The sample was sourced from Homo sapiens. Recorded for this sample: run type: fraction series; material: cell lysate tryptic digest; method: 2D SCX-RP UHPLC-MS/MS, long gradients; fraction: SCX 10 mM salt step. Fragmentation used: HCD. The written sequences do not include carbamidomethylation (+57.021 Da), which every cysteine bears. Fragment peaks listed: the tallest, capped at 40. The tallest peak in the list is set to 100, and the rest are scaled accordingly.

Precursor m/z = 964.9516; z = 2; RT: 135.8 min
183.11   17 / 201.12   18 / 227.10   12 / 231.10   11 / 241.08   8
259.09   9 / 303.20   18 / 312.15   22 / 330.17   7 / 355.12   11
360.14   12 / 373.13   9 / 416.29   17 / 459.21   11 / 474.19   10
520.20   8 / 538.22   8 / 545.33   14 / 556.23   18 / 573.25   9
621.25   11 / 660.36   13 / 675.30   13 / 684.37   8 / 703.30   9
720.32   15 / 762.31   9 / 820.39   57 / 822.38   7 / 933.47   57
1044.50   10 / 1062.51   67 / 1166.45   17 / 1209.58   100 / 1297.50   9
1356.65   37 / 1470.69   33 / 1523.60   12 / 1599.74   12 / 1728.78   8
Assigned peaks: {"y3": 303.20, "y4": 416.29, "y5": 545.33, "y6": 660.36, "y7": 820.39, "y8": 933.47, "y9": 1062.51, "y10": 1209.58, "y11": 1356.65, "y12": 1470.69, "y13": 1599.74, "y14": 1728.78, "b2": 201.12, "b3": 330.17, "b4": 459.21, "b5": 573.25, "b6": 720.32, "y9-H2O": 1044.50, "b2-H2O": 183.11, "b3-H2O": 312.15, "b5-NH3": 556.23, "b6-NH3": 703.30, "TE internal": 231.10, "EE-H2O internal": 241.08, "EE internal": 259.09, "EEN-H2O internal": 355.12, "TEE internal": 360.14, "EEN internal": 373.13, "TEEN internal": 474.19, "EENF internal": 520.20}
Interpretation: VTEENFFEICDELGVK, probability 99%
Mods: only the fixed ones | Chemical formula: C85H129N19O30S | Monoisotopic mass: 1927.8873 Da | Error: +0.7 ppm | Explained intensity: 86% | Backbone bonds with an ion: 12 of 15 | Protein match: Heterogeneous nuclear ribonucleoprotein L (HNRNPL, P14866) | Location: 512-527 | Taxon: Homo sapiens